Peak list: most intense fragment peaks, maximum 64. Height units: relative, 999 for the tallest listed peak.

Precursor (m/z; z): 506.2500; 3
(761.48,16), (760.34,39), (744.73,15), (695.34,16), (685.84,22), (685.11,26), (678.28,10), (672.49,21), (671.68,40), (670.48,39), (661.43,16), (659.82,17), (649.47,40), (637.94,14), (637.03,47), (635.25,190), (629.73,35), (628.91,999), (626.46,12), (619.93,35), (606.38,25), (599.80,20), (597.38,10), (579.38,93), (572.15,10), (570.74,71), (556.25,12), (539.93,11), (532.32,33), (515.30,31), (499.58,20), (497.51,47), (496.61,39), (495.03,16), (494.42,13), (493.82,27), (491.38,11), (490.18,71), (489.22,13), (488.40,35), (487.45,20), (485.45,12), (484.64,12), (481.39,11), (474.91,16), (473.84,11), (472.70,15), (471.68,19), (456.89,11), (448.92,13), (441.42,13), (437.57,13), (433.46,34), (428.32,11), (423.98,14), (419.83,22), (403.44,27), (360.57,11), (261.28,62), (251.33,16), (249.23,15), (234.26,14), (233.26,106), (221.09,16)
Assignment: FIVQSSADQEQHK [0.99]
PTMs: none; Chemical formula: C65H101N19O23; Precursor mass error: -2.4 ppm; Bond coverage: 3 of 12; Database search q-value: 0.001; Taxon: Bemisia tabaci; Precursor neutral mass: 1515.728 Da; Order taken from the database: F1-I2, S5-K13
Peak assignments: y9^2+ 515.30, y10^2+ +Q 579.38, y11^2+ +V 628.91, b2 +FI 261.28, b4 +VQ 488.40, a2 233.26, b4 M+1 489.22

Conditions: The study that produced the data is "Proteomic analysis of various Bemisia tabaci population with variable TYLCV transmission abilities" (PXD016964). Sample: Bemisia tabaci. Adults ground in liquid nitrogen, TCA-acetone precipitation, urea solubilisation, DTT reduction, MMTS blocking, trypsin digestion, SPE desalting; nanoLC C18 on LTQ Orbitrap Velos, top-10 DDA, triplicate injections with blanks. Recorded for this sample: material: whole adult insects; medium: cotton seedlings. Enzyme used for proteolysis: trypsin. Data were collected on LTQ Orbitrap Velos. Fragment tolerance: 0.5 m/z.